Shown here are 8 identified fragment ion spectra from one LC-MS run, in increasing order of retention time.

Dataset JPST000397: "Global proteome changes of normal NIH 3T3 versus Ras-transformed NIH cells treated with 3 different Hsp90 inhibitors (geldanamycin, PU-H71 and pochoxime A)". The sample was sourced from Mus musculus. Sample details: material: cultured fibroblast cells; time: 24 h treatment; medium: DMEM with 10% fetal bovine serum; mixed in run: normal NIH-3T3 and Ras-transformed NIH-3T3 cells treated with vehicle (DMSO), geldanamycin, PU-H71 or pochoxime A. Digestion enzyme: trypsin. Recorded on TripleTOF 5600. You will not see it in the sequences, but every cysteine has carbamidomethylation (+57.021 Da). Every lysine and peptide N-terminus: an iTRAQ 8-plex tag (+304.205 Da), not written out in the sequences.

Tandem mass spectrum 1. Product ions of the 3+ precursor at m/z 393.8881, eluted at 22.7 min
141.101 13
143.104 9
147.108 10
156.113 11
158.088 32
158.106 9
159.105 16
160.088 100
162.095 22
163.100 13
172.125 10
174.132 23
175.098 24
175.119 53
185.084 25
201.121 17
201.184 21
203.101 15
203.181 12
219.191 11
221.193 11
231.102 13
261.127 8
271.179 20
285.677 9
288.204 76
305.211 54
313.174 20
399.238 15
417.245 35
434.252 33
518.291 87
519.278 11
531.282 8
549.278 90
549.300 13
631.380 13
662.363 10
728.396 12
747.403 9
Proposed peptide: EDLTEIR
Estimated confidence: very strong
Alternative assignments: none close
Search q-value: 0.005
Interpreted peaks: 175.119 y(1), 288.204 y(2), 417.245 y(3), 518.291 y(4), 631.380 y(5), 434.252 b(1), 549.278 b(2), 662.363 b(3), 271.179 y(2)-NH3, 399.238 y(3)-H2O, 728.396 y(6)-H2O, 531.282 b(2)-H2O, 305.211 whole tag

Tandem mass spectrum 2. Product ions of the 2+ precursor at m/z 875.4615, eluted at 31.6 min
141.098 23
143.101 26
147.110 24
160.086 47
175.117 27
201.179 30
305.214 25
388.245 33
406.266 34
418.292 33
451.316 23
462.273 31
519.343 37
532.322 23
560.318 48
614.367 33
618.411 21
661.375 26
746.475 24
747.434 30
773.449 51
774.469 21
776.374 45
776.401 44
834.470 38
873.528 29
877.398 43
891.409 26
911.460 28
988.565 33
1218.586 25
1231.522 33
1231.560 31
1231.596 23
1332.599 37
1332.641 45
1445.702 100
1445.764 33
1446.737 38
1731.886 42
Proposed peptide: LNEIVGNEDTVSR
Estimated confidence: very strong
Alternative assignments: none close
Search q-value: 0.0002
Interpreted peaks: 175.117 y(1), 462.273 y(4), 877.398 y(8), 1218.586 y(11), 1332.641 y(12), 418.292 b(1), 661.375 b(3), 774.469 b(4), 873.528 b(5)

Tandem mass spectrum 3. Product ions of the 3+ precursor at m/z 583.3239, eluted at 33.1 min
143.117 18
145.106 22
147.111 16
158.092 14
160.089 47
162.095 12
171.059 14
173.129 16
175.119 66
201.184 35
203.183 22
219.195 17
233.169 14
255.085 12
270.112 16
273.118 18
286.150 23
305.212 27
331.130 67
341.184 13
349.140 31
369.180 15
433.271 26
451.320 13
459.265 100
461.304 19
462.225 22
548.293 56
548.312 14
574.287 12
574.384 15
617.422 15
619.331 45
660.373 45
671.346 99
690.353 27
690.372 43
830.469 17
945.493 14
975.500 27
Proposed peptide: QDAALDGITVAVDR
Estimated confidence: strong
Alternative assignments: none close
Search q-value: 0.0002
Interpreted peaks: 175.119 y(1), 660.373 y(6), 830.469 y(8), 945.493 y(9), 433.271 b(1), 548.293 b(2), 619.331 b(3), 690.372 b(4), 975.500 b(7), 158.092 y(1)-NH3, 273.118 y(2)-NH3, 305.212 whole tag

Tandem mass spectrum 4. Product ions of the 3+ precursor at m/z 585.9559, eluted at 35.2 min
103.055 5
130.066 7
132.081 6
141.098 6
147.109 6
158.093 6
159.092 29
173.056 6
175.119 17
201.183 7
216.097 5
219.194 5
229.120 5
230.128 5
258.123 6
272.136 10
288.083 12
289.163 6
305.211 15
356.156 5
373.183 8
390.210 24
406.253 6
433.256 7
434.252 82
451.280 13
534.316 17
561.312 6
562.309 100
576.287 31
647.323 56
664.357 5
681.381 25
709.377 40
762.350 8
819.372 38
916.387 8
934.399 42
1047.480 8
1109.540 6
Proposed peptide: EQFLDGDAWTNR
Estimated confidence: very strong
Alternative assignments: none close
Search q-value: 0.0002
Interpreted peaks: 175.119 y(1), 289.163 y(2), 390.210 y(3), 576.287 y(4), 647.323 y(5), 762.350 y(6), 819.372 y(7), 934.399 y(8), 1047.480 y(9), 434.252 b(1), 562.309 b(2), 709.377 b(3), 1109.540 b(7), 158.093 y(1)-NH3, 272.136 y(2)-NH3, 373.183 y(3)-NH3, 916.387 y(8)-H2O, 406.253 a(1), 534.316 a(2), 681.381 a(3), 173.056 DG internal, 216.097 TN internal, 230.128 AW-CO internal, 258.123 AW internal, 288.083 DGD internal, 159.092 immonium W, 305.211 whole tag

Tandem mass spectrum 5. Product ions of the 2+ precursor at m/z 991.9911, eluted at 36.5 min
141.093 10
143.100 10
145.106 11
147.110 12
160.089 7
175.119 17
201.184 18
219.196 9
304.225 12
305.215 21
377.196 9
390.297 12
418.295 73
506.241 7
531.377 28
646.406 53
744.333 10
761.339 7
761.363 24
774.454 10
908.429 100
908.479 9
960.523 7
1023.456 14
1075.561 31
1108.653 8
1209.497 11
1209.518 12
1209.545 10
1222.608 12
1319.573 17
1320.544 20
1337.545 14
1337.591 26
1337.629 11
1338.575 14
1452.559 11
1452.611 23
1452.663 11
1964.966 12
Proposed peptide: ILDQGEDFPASEMAR
Estimated confidence: very strong
Alternative assignments: none close
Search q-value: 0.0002
Interpreted peaks: 175.119 y(1), 377.196 y(3), 506.241 y(4), 761.363 y(7), 908.429 y(8), 1023.456 y(9), 1209.518 y(11), 1337.591 y(12), 1452.611 y(13), 418.295 b(1), 531.377 b(2), 646.406 b(3), 774.454 b(4), 960.523 b(6), 1075.561 b(7), 1222.608 b(8), 744.333 y(7)-NH3, 1319.573 y(12)-H2O, 1320.544 y(12)-NH3, 390.297 a(1), 305.215 whole tag

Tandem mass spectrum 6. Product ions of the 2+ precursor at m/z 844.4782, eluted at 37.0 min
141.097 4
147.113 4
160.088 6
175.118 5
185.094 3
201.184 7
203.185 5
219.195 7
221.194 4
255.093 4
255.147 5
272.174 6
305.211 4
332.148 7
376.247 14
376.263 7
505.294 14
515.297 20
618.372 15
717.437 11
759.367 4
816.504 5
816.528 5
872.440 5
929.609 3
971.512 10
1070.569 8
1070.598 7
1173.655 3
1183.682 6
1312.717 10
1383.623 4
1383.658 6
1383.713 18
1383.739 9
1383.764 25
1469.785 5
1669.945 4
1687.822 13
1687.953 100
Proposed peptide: AELVVIEDAATPR
Estimated confidence: very strong
Alternative assignments: none close
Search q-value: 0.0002
Interpreted peaks: 175.118 y(1), 272.174 y(2), 515.297 y(5), 759.367 y(7), 872.440 y(8), 971.512 y(9), 1070.598 y(10), 1183.682 y(11), 1312.717 y(12), 376.247 b(1), 505.294 b(2), 618.372 b(3), 717.437 b(4), 816.504 b(5), 929.609 b(6), 1173.655 b(8), 255.147 y(2)-NH3, 1687.953 precursor, 305.211 whole tag

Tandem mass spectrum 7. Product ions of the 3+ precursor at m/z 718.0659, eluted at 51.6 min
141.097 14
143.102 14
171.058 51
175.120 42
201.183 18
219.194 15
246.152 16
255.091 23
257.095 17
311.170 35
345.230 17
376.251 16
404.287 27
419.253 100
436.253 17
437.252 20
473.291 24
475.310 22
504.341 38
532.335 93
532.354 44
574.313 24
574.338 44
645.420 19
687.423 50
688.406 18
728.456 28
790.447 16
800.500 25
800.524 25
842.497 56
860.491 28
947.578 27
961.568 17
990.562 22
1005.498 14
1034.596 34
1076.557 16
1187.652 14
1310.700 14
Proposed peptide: NLPVNFESFLLTQVAR
Estimated confidence: strong
Alternative assignments: none close
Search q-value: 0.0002
Interpreted peaks: 175.120 y(1), 246.152 y(2), 345.230 y(3), 473.291 y(4), 574.338 y(5), 687.423 y(6), 800.500 y(7), 947.578 y(8), 1034.596 y(9), 1310.700 y(11), 419.253 b(1), 532.335 b(2), 728.456 b(4), 842.497 b(5), 1187.652 b(8)-H2O, 504.341 a(2), 311.170 PVN internal

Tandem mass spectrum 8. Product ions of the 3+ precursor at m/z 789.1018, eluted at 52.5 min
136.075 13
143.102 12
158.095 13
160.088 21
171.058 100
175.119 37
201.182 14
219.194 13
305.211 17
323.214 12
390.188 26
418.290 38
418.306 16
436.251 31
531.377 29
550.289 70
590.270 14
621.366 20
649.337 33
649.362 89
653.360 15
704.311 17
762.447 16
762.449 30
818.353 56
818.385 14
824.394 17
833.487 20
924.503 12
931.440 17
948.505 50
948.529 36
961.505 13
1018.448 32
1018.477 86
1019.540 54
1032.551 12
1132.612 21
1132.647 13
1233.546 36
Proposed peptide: ILPFLSTEQAADILMATAR
Estimated confidence: strong
Alternative assignments: none close
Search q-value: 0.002
Interpreted peaks: 175.119 y(1), 961.505 y(9), 1032.551 y(10), 418.290 b(1), 531.377 b(2), 158.095 y(1)-NH3, 305.211 whole tag